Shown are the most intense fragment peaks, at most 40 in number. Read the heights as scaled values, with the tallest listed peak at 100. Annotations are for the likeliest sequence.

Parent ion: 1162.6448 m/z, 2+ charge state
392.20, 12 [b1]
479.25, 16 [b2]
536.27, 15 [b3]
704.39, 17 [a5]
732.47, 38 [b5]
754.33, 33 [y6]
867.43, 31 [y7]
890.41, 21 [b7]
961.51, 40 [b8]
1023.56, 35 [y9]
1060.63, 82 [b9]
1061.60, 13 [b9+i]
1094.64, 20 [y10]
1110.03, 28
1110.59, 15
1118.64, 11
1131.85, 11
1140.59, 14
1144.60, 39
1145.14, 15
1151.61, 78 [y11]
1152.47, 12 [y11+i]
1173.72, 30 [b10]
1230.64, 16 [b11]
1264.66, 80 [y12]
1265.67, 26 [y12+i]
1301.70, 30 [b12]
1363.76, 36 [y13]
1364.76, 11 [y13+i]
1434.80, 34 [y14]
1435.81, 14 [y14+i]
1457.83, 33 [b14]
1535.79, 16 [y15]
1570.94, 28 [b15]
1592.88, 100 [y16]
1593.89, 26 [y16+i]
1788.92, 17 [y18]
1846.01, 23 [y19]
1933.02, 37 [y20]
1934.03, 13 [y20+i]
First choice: (tmtpro)-SSGPVGTAVIGAGVISSEYLR (prob. 99%)
Explained intensity: 88%; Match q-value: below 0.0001; Protein match: NADH-dependent dehydrogenase (KY5_0820, A0A291Q2V0); Protein positions: 2-22; Measured neutral mass: 2323.275 Da

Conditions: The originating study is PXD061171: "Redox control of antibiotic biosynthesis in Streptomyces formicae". The sample was taken from Streptomyces formicae. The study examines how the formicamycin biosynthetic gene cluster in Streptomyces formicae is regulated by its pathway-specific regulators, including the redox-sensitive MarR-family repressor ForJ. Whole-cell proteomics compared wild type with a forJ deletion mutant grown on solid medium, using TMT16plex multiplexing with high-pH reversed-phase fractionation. Sample details: material: whole-cell biomass; medium: SFM agar; time: 5 days growth. Proteins were subjected to digestion with trypsin. The fragmentation method was CID, and the measurements were made on Orbitrap Eclipse. Expect fragment mass errors of up to 0.5 m/z.